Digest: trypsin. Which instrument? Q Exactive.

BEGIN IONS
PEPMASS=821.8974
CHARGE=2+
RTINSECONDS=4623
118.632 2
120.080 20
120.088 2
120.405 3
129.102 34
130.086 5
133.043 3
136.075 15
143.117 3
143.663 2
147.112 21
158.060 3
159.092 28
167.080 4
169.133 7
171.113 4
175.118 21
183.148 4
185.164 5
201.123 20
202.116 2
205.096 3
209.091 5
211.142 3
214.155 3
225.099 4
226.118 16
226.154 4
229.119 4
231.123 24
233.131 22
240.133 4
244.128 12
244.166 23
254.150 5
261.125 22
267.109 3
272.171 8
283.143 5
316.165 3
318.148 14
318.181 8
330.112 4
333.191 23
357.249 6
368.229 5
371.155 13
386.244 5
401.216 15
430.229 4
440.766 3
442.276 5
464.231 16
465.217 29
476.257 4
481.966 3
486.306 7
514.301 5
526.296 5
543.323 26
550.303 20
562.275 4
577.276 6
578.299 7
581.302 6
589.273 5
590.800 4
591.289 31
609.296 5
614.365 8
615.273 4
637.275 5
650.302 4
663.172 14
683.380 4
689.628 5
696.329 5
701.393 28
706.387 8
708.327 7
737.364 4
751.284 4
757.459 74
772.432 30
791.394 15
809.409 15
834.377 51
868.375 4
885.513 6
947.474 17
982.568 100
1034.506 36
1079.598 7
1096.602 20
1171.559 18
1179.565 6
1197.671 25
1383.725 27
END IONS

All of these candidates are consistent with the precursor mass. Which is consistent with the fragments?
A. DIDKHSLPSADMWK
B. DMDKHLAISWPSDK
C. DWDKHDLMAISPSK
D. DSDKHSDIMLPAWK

A fits best. The number of matched b and y ions is 13 for A, 1 for B, 1 for C and 3 for D.

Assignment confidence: secure, 99%
Interpreted peaks: y1-H2O+ 129.10; y1-NH3+ 130.09; y1+ 147.11; immonium W 159.09; a2+ 201.12; b2+ 229.12; y2-NH3+ 316.17; y2+ 333.19; internal-PSAD 371.16; y3+ 464.23; y10-H2O++ 577.28; a5+ 581.30; b5-H2O+ 591.29; b5+ 609.30; y5+ 650.30; b6+ 696.33; b7-H2O+ 791.39; b7+ 809.41; y7+ 834.38; y8+ 947.47; y9+ 1034.51; y10+ 1171.56; b11+ 1179.57